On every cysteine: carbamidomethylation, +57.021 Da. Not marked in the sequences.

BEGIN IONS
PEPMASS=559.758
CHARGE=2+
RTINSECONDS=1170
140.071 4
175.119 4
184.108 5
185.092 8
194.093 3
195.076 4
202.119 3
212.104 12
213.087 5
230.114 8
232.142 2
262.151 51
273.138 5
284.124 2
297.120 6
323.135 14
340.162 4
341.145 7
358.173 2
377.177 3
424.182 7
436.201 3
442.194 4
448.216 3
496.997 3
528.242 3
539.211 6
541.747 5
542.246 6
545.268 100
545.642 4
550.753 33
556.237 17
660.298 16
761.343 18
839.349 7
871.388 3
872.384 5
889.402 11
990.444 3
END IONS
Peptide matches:
#1 QTQTDPADSR [0.99]
Modifications: none | Elemental formula: C43H71N15O20 | Intensity explained: 81% | Bonds covered: 9 of 9 | Species: Homo sapiens | Neutral mass: 1117.501 Da | Residues whose order the peaks leave open: none
Peak annotations:
175.119: y1
202.119: a2
212.104: b2-H2O
213.087: b2-NH3
230.114: b2
262.151: y2
273.138: y5 2+
284.124: internal DPA
340.162: b3-H2O
341.145: b3-NH3
358.173: b3
377.177: y3
436.201: y8-H2O 2+
442.194: b4-NH3
448.216: y4
528.242: y5-NH3
545.268: y5
550.753: precursor-H2O 2+
556.237: b5-H2O
660.298: y6
761.343: y7
839.349: b8-H2O
871.388: y8-H2O
872.384: y8-NH3
889.402: y8
990.444: y9

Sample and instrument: The sample is from Homo sapiens. Which fragmentation method? HCD.